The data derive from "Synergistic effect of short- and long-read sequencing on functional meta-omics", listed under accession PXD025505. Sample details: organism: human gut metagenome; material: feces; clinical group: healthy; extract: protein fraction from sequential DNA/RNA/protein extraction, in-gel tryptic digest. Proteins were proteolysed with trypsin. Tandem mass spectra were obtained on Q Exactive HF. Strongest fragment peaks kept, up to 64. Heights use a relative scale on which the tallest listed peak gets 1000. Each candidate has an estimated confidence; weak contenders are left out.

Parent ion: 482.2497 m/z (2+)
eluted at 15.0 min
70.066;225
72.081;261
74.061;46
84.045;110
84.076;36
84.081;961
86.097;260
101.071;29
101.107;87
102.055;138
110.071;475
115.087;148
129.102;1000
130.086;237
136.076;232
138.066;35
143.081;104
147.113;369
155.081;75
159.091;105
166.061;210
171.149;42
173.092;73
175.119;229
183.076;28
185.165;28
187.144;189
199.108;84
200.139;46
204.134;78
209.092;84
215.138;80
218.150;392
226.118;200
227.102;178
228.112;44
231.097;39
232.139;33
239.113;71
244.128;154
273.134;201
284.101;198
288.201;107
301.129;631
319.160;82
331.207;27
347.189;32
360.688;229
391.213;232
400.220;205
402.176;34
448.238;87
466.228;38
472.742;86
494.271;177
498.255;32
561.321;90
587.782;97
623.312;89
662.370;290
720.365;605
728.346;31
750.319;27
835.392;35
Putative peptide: KDPEYVGR
Assignment confidence: 99%
Molecular formula: C42H66N12O14
Calculated mass: 962.4821 Da
Backbone bonds with an ion: 7 of 7
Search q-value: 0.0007
Fragment ions:
  175.119 y1
  232.139 y2
  331.207 y3
  494.271 y4
  623.312 y5
  720.365 y6
  360.688 y6++
  835.392 y7
  244.128 b2
  226.118 b2-H2O
  227.102 b2-NH3
  101.107 a1
  70.066 immonium P
  72.081 immonium V
  84.045 immonium E-H2O
  84.081 immonium K-NH3
  102.055 immonium E
  136.076 immonium Y